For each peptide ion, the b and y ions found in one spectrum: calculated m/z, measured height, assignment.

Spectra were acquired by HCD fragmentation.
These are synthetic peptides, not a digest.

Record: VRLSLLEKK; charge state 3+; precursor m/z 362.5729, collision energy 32
138.108 2 y2^2
147.113 21 y1
185.134 2 b3^2
228.650 3 b4^2
256.177 28 b2
259.171 7 y4^2
275.208 43 y2
369.261 14 b3
404.250 26 y3
456.293 100 b4
470.303 2 b8^2
493.821 3 y8^2
517.334 31 y4
569.377 50 b5
682.461 5 b6
811.504 2 b7

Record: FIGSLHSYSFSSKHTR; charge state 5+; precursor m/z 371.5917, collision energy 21
175.119 4 y1
207.116 18 y3^2
261.160 20 b2
271.164 4 y4^2
276.167 10 y2
288.156 3 y7^3
314.680 27 y5^2
317.167 10 y8^3
358.196 96 y6^2
413.226 34 y3
431.730 42 y7^2
446.218 34 y11^3
475.246 31 y8^2
483.913 74 y12^3
512.923 35 y13^3
531.930 100 y14^3
541.320 12 y4
556.778 4 y9^2
600.294 22 y10^2
628.353 4 y5
668.823 11 y11^2
715.385 3 y6
992.484 4 b9

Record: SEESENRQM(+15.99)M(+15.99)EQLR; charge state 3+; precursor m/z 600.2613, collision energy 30
175.119 5 y1
217.082 69 b2
346.124 9 b3
416.262 4 y3
545.304 4 y4
562.271 5 y8^2
619.292 17 y9^2
683.814 15 y10^2
692.340 4 y5
727.330 59 y11^2
791.851 100 y12^2
856.372 5 y13^2

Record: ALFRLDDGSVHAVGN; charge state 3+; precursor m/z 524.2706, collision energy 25
133.061 18 y1
185.128 21 b2
190.082 16 y2
289.151 1 y3
342.177 1 y7^2
358.708 2 b6^2
360.188 2 y4
370.688 2 y8^2
416.222 2 b7^2
444.732 2 b8^2
497.247 3 y5
596.315 3 y6
606.312 17 b11^2
620.307 4 y12^2
641.831 28 b12^2
683.347 3 y7
691.365 30 b13^2
693.842 100 y13^2
716.409 3 b6
719.875 33 b14^2
740.369 4 y8
750.384 8 y14^2
831.436 2 b7
855.396 2 y9
888.457 2 b8
1074.558 2 b10

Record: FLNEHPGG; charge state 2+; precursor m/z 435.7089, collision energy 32
230.114 81 y3
261.160 17 b2
367.172 34 y4
375.203 3 b3
496.215 12 y5
610.258 100 y6
723.342 52 y7

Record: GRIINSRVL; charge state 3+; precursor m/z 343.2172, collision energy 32
132.102 13 y1
214.130 100 b2
231.170 5 y2
327.214 50 b3
387.271 7 y3
399.241 9 b7^2
440.298 13 b4
474.303 41 y4
554.341 4 b5
588.346 47 y5
641.373 6 b6

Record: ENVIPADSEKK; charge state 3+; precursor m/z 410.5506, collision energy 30
147.113 12 y1
244.093 9 b2
246.145 1 y4^2
275.208 12 y2
343.161 6 b3
387.703 100 y7^2
404.250 2 y3
444.245 6 y8^2
456.245 1 b4
491.282 11 y4
606.309 22 y5
677.346 31 y6
774.399 26 y7